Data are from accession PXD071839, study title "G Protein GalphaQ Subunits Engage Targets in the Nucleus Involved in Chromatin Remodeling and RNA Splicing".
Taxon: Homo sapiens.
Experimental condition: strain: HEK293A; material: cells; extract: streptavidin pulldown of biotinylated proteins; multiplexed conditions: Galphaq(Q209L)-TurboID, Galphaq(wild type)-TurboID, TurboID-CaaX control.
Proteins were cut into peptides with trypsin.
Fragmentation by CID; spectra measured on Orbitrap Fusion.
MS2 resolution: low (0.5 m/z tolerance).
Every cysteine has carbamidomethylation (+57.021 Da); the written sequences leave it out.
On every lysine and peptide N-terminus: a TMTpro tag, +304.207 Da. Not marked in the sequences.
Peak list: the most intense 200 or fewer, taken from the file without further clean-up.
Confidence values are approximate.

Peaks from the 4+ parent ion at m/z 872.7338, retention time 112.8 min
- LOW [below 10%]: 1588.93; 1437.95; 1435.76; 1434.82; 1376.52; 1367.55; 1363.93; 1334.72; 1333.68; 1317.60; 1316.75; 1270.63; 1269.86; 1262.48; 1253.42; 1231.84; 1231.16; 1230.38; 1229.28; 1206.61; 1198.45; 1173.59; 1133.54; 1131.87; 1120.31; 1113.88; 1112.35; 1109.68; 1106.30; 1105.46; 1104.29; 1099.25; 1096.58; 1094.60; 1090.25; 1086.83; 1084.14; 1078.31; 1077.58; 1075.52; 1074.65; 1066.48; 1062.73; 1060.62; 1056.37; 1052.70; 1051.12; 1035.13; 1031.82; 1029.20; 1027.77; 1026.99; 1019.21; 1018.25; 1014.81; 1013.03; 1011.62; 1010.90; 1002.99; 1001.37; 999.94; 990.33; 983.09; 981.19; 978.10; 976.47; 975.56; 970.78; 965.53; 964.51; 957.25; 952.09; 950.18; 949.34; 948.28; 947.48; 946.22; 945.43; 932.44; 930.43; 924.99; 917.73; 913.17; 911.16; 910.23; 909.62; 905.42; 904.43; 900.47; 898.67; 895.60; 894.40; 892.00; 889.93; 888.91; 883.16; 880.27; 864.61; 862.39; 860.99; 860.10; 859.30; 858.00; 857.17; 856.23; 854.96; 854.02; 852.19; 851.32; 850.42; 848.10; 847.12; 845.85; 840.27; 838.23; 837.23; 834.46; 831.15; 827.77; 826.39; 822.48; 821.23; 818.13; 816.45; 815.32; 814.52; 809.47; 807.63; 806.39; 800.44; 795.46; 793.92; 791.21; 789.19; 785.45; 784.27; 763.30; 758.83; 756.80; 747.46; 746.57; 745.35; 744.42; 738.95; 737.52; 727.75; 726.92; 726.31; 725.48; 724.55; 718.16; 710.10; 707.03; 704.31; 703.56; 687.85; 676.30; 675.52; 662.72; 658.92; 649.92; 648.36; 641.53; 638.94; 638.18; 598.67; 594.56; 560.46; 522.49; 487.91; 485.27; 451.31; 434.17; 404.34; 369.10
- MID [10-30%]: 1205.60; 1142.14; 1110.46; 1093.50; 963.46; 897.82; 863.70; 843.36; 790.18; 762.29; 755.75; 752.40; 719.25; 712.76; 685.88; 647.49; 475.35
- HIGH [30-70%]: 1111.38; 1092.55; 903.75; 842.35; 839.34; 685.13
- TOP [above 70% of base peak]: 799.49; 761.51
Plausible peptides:
#1 KPDAKPEN[Deamidated]FITQIETTPTETASR - 0.75
#2 KPDAKPENFITQ[Deamidated]IETTPTETASR - 0.15
#3 KPDAKPENFITQIETTPTETASR isolated at M+1 - 0.05
Taxon: Homo sapiens
Measured neutral mass: 3486.906 Da
Fragment annotation (top candidate):
- y4, 434.17
- y7, 761.51
- y8, 862.39
- y9, 963.46
- y10, 1092.55
- y11, 1205.60
- y12, 1333.68
- y22++, 1376.52
- b1, 737.52
- b3++, 475.35
- b5++, 726.92
- b8++, 897.82
- b10++, 1027.77
- b11+++, 719.25
- b12++, 1142.14
- b13+++, 799.49
- b22+++, 1105.46
- y9 13C, 964.51
- y10 13C, 1093.50
- y11 13C, 1206.61
- y12 13C, 1334.72